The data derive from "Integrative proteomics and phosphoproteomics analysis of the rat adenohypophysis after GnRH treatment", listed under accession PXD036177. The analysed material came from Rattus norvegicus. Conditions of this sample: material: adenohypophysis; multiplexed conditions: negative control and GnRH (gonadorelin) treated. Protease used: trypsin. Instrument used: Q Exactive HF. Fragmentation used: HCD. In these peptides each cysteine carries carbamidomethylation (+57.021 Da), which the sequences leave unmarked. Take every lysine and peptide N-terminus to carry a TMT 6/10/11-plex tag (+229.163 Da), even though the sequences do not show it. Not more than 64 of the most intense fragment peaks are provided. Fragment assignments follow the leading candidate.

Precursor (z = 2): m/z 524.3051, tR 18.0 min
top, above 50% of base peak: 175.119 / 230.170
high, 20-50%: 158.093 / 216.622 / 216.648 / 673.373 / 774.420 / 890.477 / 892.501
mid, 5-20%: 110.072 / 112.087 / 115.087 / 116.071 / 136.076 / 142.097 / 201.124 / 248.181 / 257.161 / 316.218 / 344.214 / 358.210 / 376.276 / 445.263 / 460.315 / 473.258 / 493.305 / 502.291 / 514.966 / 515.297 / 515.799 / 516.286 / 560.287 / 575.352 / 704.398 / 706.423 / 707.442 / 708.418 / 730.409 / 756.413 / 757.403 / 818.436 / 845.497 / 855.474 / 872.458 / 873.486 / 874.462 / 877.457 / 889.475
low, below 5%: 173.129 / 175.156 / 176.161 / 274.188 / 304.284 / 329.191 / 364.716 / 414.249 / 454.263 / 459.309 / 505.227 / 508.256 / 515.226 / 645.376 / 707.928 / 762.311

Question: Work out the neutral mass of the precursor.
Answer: Taking the proton mass 1.00728 off the m/z and then multiplying by 2 gives 1046.596 Da.

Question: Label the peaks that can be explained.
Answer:
y1 +R	175.119
y2 +V	274.188
y5 +SLT	575.352
y6 +E	704.398
b1 +N	344.214
b2 +E	473.258
b3 +S	560.287
b4 +L	673.373
b5 +T	774.420
b6 +V	873.486
y1-NH3	158.093
y2-NH3	257.161
y3-NH3	358.210
b5-H2O	756.413
b6-H2O	855.474
a1	316.218
a2	445.263
a4	645.376
a6	845.497
p-H2O 2+	515.297
SL-CO internal	173.129
SL internal	201.124
immonium R-NH3	112.087
tag ion	230.170
p-H2O 2+ M+1	515.799

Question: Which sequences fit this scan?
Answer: NESLTVR
Match probability: 0.99

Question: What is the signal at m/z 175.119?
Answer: For m/z 175.119, the assignment is y1: the last residue (R), charge 1+.